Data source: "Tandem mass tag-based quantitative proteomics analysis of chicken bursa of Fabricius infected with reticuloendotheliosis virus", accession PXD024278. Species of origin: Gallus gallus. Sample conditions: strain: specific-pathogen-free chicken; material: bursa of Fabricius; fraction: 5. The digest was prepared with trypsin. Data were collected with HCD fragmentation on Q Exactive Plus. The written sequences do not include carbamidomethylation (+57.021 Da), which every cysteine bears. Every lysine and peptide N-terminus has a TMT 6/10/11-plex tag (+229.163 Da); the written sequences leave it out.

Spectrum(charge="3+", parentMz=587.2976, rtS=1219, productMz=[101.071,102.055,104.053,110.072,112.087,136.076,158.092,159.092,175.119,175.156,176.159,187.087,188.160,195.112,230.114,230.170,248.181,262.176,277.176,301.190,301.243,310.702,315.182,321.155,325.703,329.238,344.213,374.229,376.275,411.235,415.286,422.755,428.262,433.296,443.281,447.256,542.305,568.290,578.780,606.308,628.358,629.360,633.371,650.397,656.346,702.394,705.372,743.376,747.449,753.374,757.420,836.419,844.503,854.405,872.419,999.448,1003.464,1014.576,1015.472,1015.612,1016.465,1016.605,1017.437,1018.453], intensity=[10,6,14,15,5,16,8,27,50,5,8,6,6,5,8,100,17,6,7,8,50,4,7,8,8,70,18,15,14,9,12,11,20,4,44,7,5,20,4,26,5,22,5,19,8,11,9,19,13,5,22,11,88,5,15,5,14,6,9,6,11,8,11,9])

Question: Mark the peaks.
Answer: 175.119 y1 +R; 428.262 y4 +PGV; 542.305 y5 +N; 656.346 y6 +N; 743.376 y7 +S; 872.419 y8 +E; 1003.464 y9 +M; 344.213 b1 +N; 443.281 b2 +V; 629.360 b3 +W; 757.420 b4 +Q; 158.092 y1-NH3; 411.235 y4-NH3; 854.405 y8-H2O; 415.286 a2; 101.071 immonium Q; 102.055 immonium E; 104.053 immonium M; 112.087 immonium R-NH3; 159.092 immonium W; 230.170 intact tag

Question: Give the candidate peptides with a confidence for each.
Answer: NVWQMESNNPGVR
Chance of being right: 99%

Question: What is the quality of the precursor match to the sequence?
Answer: Calc. m/z 587.2964, error +2.0 ppm.

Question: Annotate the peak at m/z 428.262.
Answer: The signal at m/z 428.262 is annotated y4: the last 4 residues (PGVR), charge 1+.